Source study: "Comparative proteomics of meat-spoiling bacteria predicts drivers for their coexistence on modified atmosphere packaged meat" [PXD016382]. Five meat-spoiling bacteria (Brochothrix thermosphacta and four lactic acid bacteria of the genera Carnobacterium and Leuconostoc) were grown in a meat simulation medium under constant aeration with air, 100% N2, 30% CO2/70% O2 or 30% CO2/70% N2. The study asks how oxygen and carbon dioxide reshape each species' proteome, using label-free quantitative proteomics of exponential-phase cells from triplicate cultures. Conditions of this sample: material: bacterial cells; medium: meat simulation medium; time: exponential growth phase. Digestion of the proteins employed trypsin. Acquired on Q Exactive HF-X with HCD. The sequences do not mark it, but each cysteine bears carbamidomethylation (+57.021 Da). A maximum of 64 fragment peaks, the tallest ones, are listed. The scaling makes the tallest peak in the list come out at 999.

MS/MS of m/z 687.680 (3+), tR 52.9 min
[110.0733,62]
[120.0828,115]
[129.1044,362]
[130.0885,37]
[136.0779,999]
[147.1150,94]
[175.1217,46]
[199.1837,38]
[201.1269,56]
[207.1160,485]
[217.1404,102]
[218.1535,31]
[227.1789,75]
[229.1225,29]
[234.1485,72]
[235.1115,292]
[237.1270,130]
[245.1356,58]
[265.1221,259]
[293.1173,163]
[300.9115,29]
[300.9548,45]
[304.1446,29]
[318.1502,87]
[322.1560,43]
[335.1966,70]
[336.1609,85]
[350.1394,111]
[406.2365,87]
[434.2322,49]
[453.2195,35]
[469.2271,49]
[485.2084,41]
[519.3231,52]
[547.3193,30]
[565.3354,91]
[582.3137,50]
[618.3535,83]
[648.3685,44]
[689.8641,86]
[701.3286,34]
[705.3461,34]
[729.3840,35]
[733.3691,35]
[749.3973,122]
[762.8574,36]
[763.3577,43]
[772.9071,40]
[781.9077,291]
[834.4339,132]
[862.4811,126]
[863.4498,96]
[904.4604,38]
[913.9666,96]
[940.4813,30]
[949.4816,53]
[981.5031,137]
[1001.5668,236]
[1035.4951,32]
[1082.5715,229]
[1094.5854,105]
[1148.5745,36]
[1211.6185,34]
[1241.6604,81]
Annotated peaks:
imm. H 110.0733
imm. F 120.0828
y1-H2O 129.1044
y1-NH3 130.0885
imm. Y 136.0779
y1 147.1150
a2 207.1160
y2 234.1485
b2 235.1115
internal TY-CO 237.1270
internal TY 265.1221
internal PSH-H2O 304.1446
b3-H2O 318.1502
internal PSH 322.1560
y3 335.1966
b3 336.1609
y4 406.2365
internal PSHF 469.2271
y5 519.3231
internal PSHFL 582.3137
y6 648.3685
y12++ 689.8641
internal PSHFLF 729.3840
b13-H2O++ 762.8574
b13-H2O++ iso1 763.3577
y14-H2O++ 772.9071
y14++ 781.9077
y8 834.4339
y16++ 913.9666
y17-H2O++ 940.4813
y17++ 949.4816
y9 981.5031
y10 1094.5854
y11 1241.6604
Best match: YATYPSHFLFGEEIATSK
Confidence in the match: firm, 99%
Also possible: -
PTMs: none
Theoretical neutral mass: 2059.9891 Da
Backbone bonds with an ion: 15 of 17
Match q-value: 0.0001
Precursor neutral mass: 2060.018 Da
Likely co-fragmented peptide: YEGYLMALSEAK, 2+, precursor 687.84. Ions: y2 218.1535, b2 293.1173, b3 350.1394, y4 434.2322, y5 547.3193, y6 618.3535, y7 749.3973, y8 862.4811, y10 1082.5715, y11 1211.6185